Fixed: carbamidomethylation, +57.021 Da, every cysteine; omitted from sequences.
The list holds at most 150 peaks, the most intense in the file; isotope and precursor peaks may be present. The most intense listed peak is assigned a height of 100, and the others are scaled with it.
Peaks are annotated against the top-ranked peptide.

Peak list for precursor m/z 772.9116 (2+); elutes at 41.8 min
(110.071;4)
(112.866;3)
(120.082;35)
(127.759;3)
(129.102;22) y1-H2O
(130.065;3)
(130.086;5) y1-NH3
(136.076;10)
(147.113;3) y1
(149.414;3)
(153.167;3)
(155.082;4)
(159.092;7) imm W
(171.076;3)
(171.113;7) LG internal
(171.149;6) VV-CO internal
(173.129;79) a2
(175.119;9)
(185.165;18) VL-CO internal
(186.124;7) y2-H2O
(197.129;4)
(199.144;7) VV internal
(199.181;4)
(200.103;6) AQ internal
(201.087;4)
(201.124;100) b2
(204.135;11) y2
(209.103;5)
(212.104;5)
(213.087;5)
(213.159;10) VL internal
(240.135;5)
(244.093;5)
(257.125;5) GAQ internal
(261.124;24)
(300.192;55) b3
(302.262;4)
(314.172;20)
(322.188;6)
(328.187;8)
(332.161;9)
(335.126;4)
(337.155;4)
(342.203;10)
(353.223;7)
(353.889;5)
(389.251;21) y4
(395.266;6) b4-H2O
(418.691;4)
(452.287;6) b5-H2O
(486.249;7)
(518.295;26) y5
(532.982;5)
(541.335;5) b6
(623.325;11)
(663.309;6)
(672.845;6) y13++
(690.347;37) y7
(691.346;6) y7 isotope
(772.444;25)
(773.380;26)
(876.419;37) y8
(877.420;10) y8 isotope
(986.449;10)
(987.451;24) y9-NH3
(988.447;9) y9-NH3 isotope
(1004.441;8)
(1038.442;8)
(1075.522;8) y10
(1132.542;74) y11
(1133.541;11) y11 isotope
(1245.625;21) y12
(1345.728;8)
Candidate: TVVLGAQWGDEGKGK
ID confidence: 99%
Modified residues: none
Molecular formula: C68H109N19O22
Theoretical neutral mass: 1543.7995 Da
Precursor error: +5.9 ppm
Explained intensity: 66%
Backbone bonds with an ion: 11 of 14

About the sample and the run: Sample from Homo sapiens. Which fragmentation method? HCD.